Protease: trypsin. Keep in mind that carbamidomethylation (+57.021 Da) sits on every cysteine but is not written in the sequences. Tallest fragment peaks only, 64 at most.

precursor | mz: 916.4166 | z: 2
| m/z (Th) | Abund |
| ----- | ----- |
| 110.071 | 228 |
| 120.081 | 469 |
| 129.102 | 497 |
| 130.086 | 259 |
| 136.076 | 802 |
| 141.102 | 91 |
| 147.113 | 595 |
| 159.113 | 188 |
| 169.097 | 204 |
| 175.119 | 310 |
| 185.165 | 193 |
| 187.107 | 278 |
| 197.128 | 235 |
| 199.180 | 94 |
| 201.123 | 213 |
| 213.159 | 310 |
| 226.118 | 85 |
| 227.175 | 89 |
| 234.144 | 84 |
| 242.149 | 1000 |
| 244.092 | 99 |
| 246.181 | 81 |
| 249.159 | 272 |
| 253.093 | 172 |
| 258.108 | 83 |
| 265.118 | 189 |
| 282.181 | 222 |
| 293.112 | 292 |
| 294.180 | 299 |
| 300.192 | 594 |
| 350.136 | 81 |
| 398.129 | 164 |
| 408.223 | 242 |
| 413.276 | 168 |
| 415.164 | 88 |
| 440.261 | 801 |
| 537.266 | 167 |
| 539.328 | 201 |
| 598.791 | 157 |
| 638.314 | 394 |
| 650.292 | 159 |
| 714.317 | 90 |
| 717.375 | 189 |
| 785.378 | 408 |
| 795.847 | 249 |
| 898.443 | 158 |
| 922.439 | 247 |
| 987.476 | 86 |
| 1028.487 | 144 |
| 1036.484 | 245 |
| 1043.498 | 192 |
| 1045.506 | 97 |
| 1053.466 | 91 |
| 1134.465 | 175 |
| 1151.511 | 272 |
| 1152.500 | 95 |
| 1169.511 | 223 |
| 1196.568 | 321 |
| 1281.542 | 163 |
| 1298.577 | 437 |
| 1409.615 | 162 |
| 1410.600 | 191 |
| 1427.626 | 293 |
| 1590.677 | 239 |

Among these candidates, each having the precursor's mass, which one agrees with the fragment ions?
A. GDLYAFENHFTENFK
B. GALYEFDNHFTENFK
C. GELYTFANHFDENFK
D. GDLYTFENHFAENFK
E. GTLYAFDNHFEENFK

Answer: B
Matched ions (b and y): 8 for A, 15 for B, 4 for C, 4 for D and 4 for E.

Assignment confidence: secure
Fragment annotation: 110.07 = imm H, 120.08 = imm F, 129.10 = y1-18, 130.09 = y1-17, 136.08 = imm Y, 147.11 = y1, 242.15 = b3, 244.09 = int EN, 265.12 = int YE-28, 293.11 = int YE, 294.18 = y2, 408.22 = y3, 537.27 = y4, 638.31 = y5, 714.32 = y11(2+), 785.38 = y6, 795.85 = y12(2+), 922.44 = y7, 1036.48 = y8, 1151.51 = y9, 1281.54 = y10-17, 1298.58 = y10, 1409.62 = y11-18, 1410.60 = y11-17, 1427.63 = y11, 1590.68 = y12